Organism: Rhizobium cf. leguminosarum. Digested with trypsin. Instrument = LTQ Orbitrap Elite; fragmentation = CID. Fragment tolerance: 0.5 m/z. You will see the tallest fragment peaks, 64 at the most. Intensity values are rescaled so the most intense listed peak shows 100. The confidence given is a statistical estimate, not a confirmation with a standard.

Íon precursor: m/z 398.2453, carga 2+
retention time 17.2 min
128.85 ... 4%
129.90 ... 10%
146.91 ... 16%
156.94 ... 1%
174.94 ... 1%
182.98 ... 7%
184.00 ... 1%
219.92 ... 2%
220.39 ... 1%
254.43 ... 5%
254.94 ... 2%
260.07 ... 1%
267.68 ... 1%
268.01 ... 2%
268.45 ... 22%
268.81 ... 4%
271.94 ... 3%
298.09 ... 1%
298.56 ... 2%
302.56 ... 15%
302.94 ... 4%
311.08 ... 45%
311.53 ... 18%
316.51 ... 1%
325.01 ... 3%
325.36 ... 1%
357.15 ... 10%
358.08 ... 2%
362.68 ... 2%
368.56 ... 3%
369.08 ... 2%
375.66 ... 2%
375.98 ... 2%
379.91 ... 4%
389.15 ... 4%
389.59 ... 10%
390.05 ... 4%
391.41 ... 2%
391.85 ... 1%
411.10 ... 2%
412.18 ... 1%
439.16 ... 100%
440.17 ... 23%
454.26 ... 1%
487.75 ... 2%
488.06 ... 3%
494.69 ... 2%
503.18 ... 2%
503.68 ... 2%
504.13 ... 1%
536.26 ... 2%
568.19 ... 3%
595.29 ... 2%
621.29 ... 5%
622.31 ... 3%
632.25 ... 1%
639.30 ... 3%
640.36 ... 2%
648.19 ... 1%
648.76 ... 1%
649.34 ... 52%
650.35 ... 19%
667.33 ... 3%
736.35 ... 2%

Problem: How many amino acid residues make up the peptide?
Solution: 7 residues.

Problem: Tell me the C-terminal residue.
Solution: Lysine, i.e. K.

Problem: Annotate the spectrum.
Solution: 146.91 -> y1, 357.15 -> y3, 568.19 -> y5, 639.30 -> y6, 439.16 -> b4, 536.26 -> b5, 649.34 -> b6, 389.15 -> precursor-H2O^2+, 358.08 -> y3 isotope, 440.17 -> b4 isotope, 640.36 -> y6 isotope, 650.35 -> b6 isotope

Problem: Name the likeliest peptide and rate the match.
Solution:
* RAPNPIK (prob. 99%)

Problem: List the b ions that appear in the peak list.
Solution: b4, b5 and b6.

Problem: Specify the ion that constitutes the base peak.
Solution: You are looking at b4 at m/z 439.16, which corresponds to the first 4 residues (RAPN), charge 1+.